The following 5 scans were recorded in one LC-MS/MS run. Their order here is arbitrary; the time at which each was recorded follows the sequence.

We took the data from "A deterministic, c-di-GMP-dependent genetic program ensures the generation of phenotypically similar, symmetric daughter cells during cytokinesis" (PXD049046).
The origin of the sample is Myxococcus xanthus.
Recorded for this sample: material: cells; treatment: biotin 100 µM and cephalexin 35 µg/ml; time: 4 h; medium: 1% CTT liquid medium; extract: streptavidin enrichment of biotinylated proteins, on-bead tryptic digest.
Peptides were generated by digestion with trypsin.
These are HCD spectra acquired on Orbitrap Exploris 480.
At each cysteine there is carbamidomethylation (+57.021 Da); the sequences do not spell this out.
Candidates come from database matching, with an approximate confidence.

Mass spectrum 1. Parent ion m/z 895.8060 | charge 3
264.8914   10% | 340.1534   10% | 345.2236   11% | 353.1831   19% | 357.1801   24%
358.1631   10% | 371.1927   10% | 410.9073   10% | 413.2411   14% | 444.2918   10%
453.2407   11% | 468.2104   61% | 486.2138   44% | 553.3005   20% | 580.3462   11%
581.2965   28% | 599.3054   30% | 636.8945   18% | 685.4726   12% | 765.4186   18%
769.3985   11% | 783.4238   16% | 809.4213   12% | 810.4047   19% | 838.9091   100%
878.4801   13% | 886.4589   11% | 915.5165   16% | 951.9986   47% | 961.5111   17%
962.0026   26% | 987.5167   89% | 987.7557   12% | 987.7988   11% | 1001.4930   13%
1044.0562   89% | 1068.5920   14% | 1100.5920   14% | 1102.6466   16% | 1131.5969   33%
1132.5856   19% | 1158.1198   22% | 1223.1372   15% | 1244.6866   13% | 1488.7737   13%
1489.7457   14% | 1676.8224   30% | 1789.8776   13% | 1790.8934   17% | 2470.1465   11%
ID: ELQDIIAILGMDELSEDDKLVVAR, almost certain
Annotation: internal-DEL-H2O 340.1534 | y3 345.2236 | b3-H2O 353.1831 | internal-DEL 358.1631 | b3 371.1927 | internal-DIIA 413.2411 | y4 444.2918 | b4-H2O 468.2104 | b4 486.2138 | b5-H2O 581.2965 | b5 599.3054 | y6 685.4726 | b7-H2O 765.4186 | b7 783.4238 | y14^2 810.4047 | y15^2 838.9091 | y16-H2O^2 886.4589 | y8 915.5165 | y17^2 951.9986 | y18^2 987.5167 | y19^2 1044.0562 | y20^2 1100.5920 | y10 1131.5969 | y21^2 1158.1198 | y11 1244.6866 | y13 1488.7737 | y15 1676.8224 | y16 1789.8776 | y16 iso1 1790.8934
tR = 42.7 min

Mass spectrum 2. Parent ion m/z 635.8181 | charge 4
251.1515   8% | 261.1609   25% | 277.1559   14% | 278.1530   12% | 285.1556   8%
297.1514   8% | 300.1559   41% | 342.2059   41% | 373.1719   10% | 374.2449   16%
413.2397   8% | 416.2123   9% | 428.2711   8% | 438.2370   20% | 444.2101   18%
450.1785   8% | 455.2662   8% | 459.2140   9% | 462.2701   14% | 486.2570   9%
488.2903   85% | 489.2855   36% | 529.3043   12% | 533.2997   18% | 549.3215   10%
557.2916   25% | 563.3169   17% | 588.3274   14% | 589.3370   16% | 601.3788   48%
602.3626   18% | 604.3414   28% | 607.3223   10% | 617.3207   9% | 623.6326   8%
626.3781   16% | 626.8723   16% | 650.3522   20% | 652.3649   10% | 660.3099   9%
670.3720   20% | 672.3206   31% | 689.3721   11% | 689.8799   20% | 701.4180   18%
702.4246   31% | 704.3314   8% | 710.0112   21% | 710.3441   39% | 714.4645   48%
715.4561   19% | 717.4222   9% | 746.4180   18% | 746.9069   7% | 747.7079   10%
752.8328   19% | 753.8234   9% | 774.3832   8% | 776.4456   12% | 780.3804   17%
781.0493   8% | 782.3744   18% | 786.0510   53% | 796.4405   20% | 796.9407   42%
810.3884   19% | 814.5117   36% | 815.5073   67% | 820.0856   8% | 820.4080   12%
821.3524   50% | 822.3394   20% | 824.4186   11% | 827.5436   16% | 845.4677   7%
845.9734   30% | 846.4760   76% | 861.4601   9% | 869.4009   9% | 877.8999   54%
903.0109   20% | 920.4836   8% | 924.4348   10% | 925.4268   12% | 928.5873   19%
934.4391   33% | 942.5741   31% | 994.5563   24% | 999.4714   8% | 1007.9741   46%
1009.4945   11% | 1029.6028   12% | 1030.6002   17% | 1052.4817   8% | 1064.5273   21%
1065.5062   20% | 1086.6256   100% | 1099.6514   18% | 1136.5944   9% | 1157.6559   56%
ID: ALDILFILHADHEQNCSTTSVR, almost certain
Annotation: b3 300.1559 | internal-LDI 342.2059 | internal-ILF 374.2449 | b4 413.2397 | y4 462.2701 | y5 563.3169 | y6 650.3522 | y17^3 672.3206 | y18^3 710.0112 | y18^3 iso1 710.3441 | y19^3 747.7079 | y13^2 752.8328 | y20^3 786.0510 | y7 810.3884 | y14^2 821.3524 | y15-NH3^2 869.4009 | y15^2 877.8999 | y8 924.4348 | y16-H2O^2 925.4268 | y16^2 934.4391 | y17-NH3^2 999.4714 | y17^2 1007.9741 | y9 1052.4817 | y18^2 1064.5273
tR = 34.8 min

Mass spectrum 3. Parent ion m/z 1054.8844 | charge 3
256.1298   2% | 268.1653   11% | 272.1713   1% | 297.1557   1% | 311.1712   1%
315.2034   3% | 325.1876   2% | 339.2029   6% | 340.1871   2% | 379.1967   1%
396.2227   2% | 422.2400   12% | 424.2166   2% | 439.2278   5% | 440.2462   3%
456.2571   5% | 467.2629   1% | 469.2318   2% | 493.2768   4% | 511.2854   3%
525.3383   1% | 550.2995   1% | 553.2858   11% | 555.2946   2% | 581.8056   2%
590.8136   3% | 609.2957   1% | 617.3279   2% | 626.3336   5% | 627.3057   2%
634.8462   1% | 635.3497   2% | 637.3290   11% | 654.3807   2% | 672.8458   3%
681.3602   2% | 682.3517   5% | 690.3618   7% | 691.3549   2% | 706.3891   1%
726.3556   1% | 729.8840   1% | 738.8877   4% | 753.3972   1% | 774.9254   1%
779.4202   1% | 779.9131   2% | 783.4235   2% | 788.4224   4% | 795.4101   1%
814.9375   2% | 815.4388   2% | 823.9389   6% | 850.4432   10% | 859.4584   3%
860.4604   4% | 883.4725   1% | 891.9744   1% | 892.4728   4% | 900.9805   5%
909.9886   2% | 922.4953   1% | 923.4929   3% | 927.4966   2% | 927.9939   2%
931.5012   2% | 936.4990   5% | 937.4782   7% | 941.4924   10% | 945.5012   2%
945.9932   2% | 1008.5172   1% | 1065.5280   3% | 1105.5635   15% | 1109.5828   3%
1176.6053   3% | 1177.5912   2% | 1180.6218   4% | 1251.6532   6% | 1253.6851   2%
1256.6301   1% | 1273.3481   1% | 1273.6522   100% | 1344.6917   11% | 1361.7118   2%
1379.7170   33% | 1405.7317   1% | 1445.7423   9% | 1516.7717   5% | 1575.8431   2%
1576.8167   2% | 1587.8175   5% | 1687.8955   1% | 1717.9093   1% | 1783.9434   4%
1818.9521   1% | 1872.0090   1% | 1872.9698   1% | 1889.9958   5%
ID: KSVPLEEGTPAAAQPVAATAPAPASPAPEPSPR, almost certain
Annotation: internal-GTP 256.1298 | internal-PVA 268.1653 | y2 272.1713 | internal-AQP 297.1557 | internal-PAAA 311.1712 | b3 315.2034 | internal-QPV 325.1876 | internal-PVAA 339.2029 | internal-PLE 340.1871 | internal-AQPV 396.2227 | internal-PAPAS 424.2166 | y4-NH3 439.2278 | y4 456.2571 | internal-PLEE 469.2318 | internal-PVAATA 511.2854 | b5 525.3383 | y11^2 553.2858 | b11^2 555.2946 | b12-H2O^2 581.8056 | b12^2 590.8136 | b13-H2O^2 617.3279 | b13^2 626.3336 | y13^2 637.3290 | b6 654.3807 | y14^2 672.8458 | b14-H2O^2 681.3602 | y6 682.3517 | b14^2 690.3618 | b15-H2O^2 729.8840 | b15^2 738.8877 | y7 753.3972 | b16-H2O^2 779.4202 | b16-NH3^2 779.9131 | b7 783.4235 | b16^2 788.4224 | b17-H2O^2 814.9375 | b17-H2O^2 iso1 815.4388 | b17^2 823.9389 | y8 850.4432 | b18^2 859.4584 | y19-H2O^2 883.4725 | y19^2 892.4728 | b19-H2O^2 900.9805 | b19^2 909.9886 | b9-H2O 923.4929 | b20-H2O^2 936.4990 | y9 937.4782 | b9 941.4924 | b20^2 945.5012 | y10 1008.5172 | y11 1105.5635 | b11 1109.5828 | y12 1176.6053 | b12 1180.6218 | b13 1251.6532 | y13-NH3 1256.6301 | y13 1273.6522 | y14 1344.6917 | b14-H2O 1361.7118 | b14 1379.7170 | y15 1445.7423 | y16 1516.7717 | b16 1575.8431 | y17 1587.8175 | b18 1717.9093 | y19 1783.9434 | b19 1818.9521 | b20-NH3 1872.9698 | b20 1889.9958
tR = 19.9 min

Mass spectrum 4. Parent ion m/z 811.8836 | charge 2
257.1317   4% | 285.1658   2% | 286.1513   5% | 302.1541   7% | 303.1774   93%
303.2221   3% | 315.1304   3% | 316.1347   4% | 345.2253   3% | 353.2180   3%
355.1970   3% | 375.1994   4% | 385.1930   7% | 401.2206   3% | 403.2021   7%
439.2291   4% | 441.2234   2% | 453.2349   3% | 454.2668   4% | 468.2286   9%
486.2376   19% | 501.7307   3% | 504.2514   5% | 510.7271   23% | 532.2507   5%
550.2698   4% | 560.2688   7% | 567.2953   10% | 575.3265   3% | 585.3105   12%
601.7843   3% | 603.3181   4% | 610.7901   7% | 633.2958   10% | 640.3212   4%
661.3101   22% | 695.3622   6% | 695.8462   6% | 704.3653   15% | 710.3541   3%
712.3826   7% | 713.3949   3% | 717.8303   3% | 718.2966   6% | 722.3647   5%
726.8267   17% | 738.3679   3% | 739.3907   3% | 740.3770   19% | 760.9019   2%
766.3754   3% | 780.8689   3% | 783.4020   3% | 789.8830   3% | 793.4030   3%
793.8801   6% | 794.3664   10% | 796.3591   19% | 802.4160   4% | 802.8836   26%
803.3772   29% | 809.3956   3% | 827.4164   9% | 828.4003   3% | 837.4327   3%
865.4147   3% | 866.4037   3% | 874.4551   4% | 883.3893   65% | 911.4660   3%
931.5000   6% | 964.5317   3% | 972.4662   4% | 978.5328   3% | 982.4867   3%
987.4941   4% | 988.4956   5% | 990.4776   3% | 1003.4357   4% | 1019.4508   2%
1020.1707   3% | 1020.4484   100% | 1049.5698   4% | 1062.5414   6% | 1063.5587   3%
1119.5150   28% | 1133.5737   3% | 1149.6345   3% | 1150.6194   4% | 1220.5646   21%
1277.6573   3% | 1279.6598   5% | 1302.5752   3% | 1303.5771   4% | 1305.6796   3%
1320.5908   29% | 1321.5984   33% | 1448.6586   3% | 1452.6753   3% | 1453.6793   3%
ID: GLMTTVHSYTNDQR, almost certain
Annotation: y2-H2O 285.1658 | y2-NH3 286.1513 | b3 302.1541 | y2 303.1774 | b4-H2O 385.1930 | b4 403.2021 | internal-TTVH 439.2291 | b5-H2O 486.2376 | y8-H2O^2 501.7307 | b5 504.2514 | y8^2 510.7271 | y4 532.2507 | y9^2 560.2688 | a6 575.3265 | b6-H2O 585.3105 | y10-H2O^2 601.7843 | b6 603.3181 | y10^2 610.7901 | y5 633.2958 | y11^2 661.3101 | a7 712.3826 | y12-H2O^2 717.8303 | b7-H2O 722.3647 | y12^2 726.8267 | b7 740.3770 | y6 796.3591 | prec-H2O^2 802.8836 | prec-NH3^2 803.3772 | b8-H2O 809.3956 | b8 827.4164 | y7 883.3893 | b9-H2O 972.4662 | b9 990.4776 | y8-NH3 1003.4357 | y8 1020.4484 | y9 1119.5150 | y10 1220.5646 | b12-H2O 1302.5752 | b12-NH3 1303.5771 | b12 1320.5908 | y11 1321.5984 | b13 1448.6586 | y12 1452.6753 | y12 iso1 1453.6793
tR = 17.7 min

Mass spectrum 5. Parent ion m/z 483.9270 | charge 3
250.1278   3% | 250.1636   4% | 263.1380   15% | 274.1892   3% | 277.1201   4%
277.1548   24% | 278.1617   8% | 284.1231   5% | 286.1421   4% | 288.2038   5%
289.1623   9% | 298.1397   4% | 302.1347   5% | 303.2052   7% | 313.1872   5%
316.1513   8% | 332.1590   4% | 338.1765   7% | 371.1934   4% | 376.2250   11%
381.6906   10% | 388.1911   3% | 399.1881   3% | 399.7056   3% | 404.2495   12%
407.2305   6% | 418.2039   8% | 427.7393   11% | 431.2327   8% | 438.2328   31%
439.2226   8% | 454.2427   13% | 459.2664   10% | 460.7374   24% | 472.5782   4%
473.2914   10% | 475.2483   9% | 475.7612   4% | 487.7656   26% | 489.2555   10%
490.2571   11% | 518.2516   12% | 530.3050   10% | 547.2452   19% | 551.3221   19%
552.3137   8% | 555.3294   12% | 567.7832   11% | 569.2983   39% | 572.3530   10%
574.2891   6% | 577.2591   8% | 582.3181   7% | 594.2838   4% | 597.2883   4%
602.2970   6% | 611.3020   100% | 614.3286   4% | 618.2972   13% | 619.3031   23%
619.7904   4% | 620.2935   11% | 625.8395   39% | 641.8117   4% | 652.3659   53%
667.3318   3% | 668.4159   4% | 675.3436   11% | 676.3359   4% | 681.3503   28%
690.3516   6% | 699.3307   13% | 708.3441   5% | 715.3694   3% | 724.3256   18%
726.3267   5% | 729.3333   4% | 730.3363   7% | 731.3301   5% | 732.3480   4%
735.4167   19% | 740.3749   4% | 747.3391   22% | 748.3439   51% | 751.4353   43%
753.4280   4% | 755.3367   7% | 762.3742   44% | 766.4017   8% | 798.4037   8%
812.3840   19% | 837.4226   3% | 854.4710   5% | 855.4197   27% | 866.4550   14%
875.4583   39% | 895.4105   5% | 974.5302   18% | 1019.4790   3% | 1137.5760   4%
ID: AQIYVLSKEEGGR, almost certain
Annotation: y3 289.1623 | b3 313.1872 | y6^2 338.1765 | internal-IYV 376.2250 | y7^2 381.6906 | y4 418.2039 | y8^2 438.2328 | y9^2 487.7656 | y5 547.2452 | y10^2 569.2983 | y11^2 625.8395 | y6 675.3436 | y12-NH3^2 681.3503 | y7 762.3742 | y8 875.4583 | y9 974.5302
tR = 16.5 min